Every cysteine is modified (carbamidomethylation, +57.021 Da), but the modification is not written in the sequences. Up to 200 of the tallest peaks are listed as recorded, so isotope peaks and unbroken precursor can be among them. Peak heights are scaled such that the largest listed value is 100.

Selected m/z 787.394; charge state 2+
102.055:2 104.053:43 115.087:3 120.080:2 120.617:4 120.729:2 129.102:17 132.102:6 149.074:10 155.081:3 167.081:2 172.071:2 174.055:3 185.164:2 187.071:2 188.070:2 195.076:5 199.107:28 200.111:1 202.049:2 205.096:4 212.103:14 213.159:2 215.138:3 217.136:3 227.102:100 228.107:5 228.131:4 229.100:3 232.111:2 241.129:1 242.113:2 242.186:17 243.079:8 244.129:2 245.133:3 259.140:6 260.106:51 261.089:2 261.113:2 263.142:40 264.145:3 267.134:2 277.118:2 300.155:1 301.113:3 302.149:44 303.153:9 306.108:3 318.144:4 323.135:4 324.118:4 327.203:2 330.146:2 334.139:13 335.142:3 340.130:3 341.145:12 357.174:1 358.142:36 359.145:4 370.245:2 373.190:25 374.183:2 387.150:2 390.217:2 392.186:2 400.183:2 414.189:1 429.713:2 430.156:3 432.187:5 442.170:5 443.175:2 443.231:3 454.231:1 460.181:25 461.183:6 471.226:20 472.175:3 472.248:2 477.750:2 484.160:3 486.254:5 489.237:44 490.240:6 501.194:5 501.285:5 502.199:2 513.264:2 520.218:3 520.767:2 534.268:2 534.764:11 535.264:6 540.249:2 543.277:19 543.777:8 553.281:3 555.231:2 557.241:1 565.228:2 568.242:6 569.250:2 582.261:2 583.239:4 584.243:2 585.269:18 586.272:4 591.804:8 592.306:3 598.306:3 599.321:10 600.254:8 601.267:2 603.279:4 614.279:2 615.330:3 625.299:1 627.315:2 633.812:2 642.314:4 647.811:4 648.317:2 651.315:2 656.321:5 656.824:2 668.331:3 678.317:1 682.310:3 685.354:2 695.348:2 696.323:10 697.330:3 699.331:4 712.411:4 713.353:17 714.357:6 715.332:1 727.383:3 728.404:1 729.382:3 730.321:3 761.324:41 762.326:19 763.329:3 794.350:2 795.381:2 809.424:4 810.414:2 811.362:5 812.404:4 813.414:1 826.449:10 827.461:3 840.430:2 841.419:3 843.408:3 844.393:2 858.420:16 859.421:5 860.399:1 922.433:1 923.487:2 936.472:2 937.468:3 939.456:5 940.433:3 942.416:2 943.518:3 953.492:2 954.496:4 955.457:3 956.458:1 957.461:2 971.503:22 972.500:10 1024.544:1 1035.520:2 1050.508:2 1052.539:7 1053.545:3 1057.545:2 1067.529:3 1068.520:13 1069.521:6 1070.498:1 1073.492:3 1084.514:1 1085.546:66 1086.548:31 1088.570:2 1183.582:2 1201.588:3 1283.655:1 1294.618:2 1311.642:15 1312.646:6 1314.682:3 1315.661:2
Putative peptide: MQLKPMEINPEML, almost certain
PTMs: none | Chemical formula: C68H116N16O20S3 | Intensity explained: 61% | Backbone bonds with an ion: 10 of 12 | Source protein: Ubiquitin carboxyl-terminal hydrolase isozyme L1 (UCHL1, P09936) | Protein's organism: Homo sapiens | Stretches of unproven order: M1-Q2, P5-M6
Marked peaks:
227.102 int(PE)
1085.546 b9
260.106 b2
489.237 y4
104.053 imm M
263.142 y2
358.142 int(PME)
1086.548 b9 isotope
199.107 int(PE-CO)
373.190 b3
971.503 b8
471.226 y4-H2O
543.277 b9 2+
585.269 y5-H2O
713.353 y12-NH3 2+
242.186 int(LK)
858.420 b7
1311.642 b11
212.103 int(NP)
1068.520 b9-NH3
341.145 int(NPE)
534.764 b9-NH3 2+
972.500 b8 isotope
543.777 b9 2+ isotope
591.804 b10 2+
243.079 b2-NH3
1312.646 b11 isotope
132.102 y1
1069.521 b9-NH3 isotope
535.264 b9-NH3 2+ isotope
490.240 y4 isotope
501.285 b4
228.107 int(PE) isotope
656.321 b11 2+
859.421 b7 isotope
486.254 b8 2+
647.811 b11-NH3 2+
586.272 y5-H2O isotope
603.279 y5
699.331 y6-NH3
323.135 int(NPE-H2O)
359.145 int(PME) isotope
592.306 b10 2+ isotope
1067.529 b9-H2O
340.130 int(PME-H2O)
729.382 b6
229.100 int(PM)
245.133 y2-H2O
1201.588 y10
264.145 y2 isotope
1073.492 y9
1314.682 y11
648.317 b11-NH3 2+ isotope
392.186 y3
1183.582 y10-H2O
953.492 b8-H2O
656.824 b11 2+ isotope
232.111 a2
102.055 imm E
261.089 int(ME)
1294.618 b11-NH3
1057.545 a9
370.245 int(QLK)
429.713 b7 2+
534.268 b9-H2O 2+
357.174 int(EIN)
454.231 int(EINP)
200.111 int(PE-CO) isotope

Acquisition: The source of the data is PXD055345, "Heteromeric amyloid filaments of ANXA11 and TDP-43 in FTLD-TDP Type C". The sample originates from Homo sapiens. Sample details: material: prefrontal cortex, sarkosyl-insoluble filament extract; clinical group: FTLD-TDP type C; extract: sarkosyl-insoluble, chymotrypsin digest; fraction: 4. Digestion protease: chymotrypsin. MS2 spectra: HCD, acquired on Q Exactive Plus.